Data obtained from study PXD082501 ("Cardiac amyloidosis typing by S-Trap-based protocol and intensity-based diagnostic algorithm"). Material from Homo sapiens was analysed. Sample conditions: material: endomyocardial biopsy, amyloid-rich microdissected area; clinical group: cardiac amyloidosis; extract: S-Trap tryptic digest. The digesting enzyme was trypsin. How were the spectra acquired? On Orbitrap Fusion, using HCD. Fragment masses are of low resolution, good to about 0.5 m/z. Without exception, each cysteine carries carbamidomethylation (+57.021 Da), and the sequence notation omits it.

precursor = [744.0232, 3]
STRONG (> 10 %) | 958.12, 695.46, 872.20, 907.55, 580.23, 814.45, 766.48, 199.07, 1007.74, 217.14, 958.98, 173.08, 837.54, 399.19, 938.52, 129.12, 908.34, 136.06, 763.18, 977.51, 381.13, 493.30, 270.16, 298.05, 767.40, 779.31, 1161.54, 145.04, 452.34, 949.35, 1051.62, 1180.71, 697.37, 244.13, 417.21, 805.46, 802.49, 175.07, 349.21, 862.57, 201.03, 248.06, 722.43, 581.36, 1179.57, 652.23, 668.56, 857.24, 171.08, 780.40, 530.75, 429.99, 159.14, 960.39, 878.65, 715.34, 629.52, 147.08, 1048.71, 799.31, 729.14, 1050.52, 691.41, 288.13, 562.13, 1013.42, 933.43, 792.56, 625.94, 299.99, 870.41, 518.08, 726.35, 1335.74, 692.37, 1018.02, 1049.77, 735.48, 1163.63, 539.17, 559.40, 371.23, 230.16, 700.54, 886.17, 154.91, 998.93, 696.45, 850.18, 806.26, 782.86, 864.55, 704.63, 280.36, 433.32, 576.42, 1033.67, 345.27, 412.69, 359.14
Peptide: ESVTADAGRYEITAAN[+0.9840]SSGTTK
Chance of being right: 99%
Calculated monoisotopic mass: 2229.0397 Da; Precursor error: +3.6 ppm; Share of listed intensity explained: 47%; Backbone bonds with an ion: 17 of 21; Protein: Titin (TTN, Q8WZ42); Residues: 27465-27486; Protein's organism: Homo sapiens; Neutral mass: 2229.048 Da; Residues the ladder does not order: E1-S2, G8-Y10, S18-G19
Annotated peaks: 147.08 y1 | 248.06 y2 | 349.21 y3 | 493.30 y5 | 580.23 y6 | 695.46 y7 | 766.48 y8 | 837.54 y9 | 938.52 y10 | 1051.62 y11 | 1180.71 y12 | 779.31 y15(2+) | 814.45 y16(2+) | 872.20 y17(2+) | 907.55 y18(2+) | 958.12 y19(2+) | 1007.74 y20(2+) | 217.14 b2 | 417.21 b4 | 1050.52 b10 | 1179.57 b11 | 697.37 b13(2+) | 129.12 y1-H2O | 199.07 b2-H2O | 399.19 b4-H2O | 288.13 a3 | 136.06 Imm-Y | 581.36 y6 iso1 | 696.45 y7 iso1 | 767.40 y8 iso1